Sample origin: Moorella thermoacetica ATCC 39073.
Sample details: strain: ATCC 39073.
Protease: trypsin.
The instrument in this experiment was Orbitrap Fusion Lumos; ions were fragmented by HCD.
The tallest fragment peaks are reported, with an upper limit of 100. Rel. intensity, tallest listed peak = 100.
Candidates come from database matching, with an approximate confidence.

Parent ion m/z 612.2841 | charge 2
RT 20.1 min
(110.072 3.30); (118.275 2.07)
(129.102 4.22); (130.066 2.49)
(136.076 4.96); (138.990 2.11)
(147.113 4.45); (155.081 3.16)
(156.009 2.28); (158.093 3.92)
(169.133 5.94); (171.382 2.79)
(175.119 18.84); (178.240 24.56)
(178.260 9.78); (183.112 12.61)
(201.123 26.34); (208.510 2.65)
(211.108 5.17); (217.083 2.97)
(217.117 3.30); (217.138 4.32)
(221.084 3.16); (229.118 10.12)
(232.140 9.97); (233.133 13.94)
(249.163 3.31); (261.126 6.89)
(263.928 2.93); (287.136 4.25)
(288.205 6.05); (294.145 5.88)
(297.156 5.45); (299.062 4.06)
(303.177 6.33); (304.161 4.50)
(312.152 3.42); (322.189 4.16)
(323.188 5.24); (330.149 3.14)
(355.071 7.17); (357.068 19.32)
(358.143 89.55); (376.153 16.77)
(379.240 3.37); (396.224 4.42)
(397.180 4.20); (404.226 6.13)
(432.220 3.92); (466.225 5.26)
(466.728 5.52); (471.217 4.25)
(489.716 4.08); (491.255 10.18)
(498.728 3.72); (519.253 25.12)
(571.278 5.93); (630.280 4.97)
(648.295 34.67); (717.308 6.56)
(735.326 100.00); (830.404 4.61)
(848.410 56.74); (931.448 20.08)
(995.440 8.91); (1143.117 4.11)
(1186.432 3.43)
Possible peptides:
#1 EVM[+15.9949]LSESQER: secure, 99%
Molecular formula: C48H82N14O21S; Precursor mass error: +3.0 ppm; Explained intensity: 65%; Backbone bonds with an ion: 8 of 9
Annotation: 158.093: y1-NH3 | 175.119: y1 | 201.123: a2 | 211.108: b2-H2O | 217.083: SE internal | 229.118: b2 | 233.133: M[+15.9949]L-CO internal | 261.126: M[+15.9949]L internal | 287.136: y2-NH3 | 304.161: y2 | 312.152: b3-CH4SO | 358.143: b3-H2O | 376.153: b3 | 432.220: y3 | 489.716: y8-NH3^2 | 519.253: y4 | 630.280: y5-H2O | 648.295: y5 | 735.326: y6 | 830.404: y7-H2O | 848.410: y7 | 931.448: y8-CH4SO | 995.440: y8